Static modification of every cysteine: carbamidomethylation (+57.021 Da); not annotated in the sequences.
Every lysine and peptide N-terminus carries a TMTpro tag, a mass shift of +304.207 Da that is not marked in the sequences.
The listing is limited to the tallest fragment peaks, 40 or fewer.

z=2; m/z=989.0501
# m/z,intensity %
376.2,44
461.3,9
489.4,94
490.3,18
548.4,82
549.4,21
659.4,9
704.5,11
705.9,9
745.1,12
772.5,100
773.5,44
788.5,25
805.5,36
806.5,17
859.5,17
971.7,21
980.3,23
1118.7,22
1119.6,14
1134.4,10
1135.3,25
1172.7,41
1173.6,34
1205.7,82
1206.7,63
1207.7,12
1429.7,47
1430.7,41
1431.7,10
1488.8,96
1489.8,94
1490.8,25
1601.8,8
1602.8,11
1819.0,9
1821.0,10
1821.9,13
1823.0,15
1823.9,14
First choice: AIPADSPTDQEPK
Conf.: 99%
Monoisotopic mass: 1976.0712 Da; Mass error: +7.3 ppm; Backbone bonds with an ion: 6 of 12; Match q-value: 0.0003; Protein's organism: Homo sapiens
Peak labels:
y2	548.4
y4	805.5
y7	1118.7
y8	1205.7
y11	1488.8
y11++	745.1
y12	1601.8
b1	376.2
b2	489.4
b5	772.5
b6	859.5
b9	1172.7
b11	1429.7
y3-H2O	659.4
y4-NH3	788.5
a2	461.3
precursor-H2O++	980.3
b2 isotope	490.3
y2 isotope	549.4
b5 isotope	773.5
y4 isotope	806.5
y7 isotope	1119.6
b9 isotope	1173.6
y8 isotope	1206.7
b11 isotope	1430.7
y11 isotope	1489.8

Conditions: The sample originates from Homo sapiens. Proximity labeling screen to identify signaling partners of the G protein alpha subunit Galphaq in HEK293A cells using TurboID fused to wild-type or constitutively active (Q209L) Galphaq, with a plasma membrane-targeted TurboID-CaaX as a non-specific control, each in triplicate. Biotinylated proteins were captured by streptavidin and quantified by TMT10plex multiplexed LC-MS/MS. Experimental condition: strain: HEK293A; material: cells; extract: streptavidin pulldown of biotinylated proteins; multiplexed conditions: Galphaq(Q209L)-TurboID, Galphaq(wild type)-TurboID, TurboID-CaaX control. Protease used: trypsin. Acquisition details: instrument Orbitrap Fusion, fragmentation CID. Fragment masses are of low resolution, good to about 0.5 m/z.